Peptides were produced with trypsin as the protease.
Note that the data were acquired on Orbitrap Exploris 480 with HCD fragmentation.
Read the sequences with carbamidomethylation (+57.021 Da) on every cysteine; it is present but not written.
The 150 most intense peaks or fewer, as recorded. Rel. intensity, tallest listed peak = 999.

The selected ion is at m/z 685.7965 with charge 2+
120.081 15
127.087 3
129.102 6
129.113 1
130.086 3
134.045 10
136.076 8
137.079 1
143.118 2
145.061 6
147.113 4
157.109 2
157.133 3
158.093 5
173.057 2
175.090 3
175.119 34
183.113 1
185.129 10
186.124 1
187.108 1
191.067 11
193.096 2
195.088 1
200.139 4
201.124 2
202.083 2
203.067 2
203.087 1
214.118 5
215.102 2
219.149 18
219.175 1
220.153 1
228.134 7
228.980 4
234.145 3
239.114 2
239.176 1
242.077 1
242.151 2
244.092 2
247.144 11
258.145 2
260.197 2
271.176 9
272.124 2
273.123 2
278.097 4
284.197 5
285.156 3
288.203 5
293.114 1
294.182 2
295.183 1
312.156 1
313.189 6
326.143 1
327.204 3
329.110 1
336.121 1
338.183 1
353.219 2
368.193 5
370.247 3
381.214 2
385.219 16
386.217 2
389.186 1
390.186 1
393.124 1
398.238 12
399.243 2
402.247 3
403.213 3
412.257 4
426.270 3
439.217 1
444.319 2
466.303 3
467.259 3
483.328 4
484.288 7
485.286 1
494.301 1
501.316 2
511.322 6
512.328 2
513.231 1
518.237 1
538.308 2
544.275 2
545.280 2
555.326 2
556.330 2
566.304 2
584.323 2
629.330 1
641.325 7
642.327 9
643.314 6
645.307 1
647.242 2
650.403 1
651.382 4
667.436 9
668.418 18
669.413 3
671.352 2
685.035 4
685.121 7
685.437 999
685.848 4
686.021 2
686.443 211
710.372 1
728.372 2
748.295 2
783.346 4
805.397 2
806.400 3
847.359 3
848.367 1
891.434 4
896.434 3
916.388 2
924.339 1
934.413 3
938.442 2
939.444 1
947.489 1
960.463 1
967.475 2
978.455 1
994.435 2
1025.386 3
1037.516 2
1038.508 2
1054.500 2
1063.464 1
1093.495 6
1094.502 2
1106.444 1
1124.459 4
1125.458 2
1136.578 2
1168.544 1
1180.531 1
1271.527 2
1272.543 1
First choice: VFVTHSGYSDSGD
Posterior probability: 99%
Modifications: none | Calculated mass: 1369.5786 Da | Error: -0.1 ppm | Cleavages seen: 12 of 12 | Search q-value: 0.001
Assigned peaks: 120.081: imm. F, 134.045: y1, 136.076: imm. Y, 137.079: imm. Y M+1, 173.057: y2-18, 191.067: y2, 219.149: a2, 220.153: a2 M+1, 247.144: b2, 278.097: y3, 326.143: int(THS), 338.183: int(VTH), 393.124: y4, 566.304: b5-18, 584.323: b5, 671.352: b6, 728.372: b7, 891.434: b8, 924.339: y9, 960.463: b9-18, 1025.386: y10, 1093.495: b10, 1094.502: b10 M+1, 1106.444: y11-18, 1124.459: y11, 1125.458: y11 M+1, 1180.531: b11, 1271.527: y12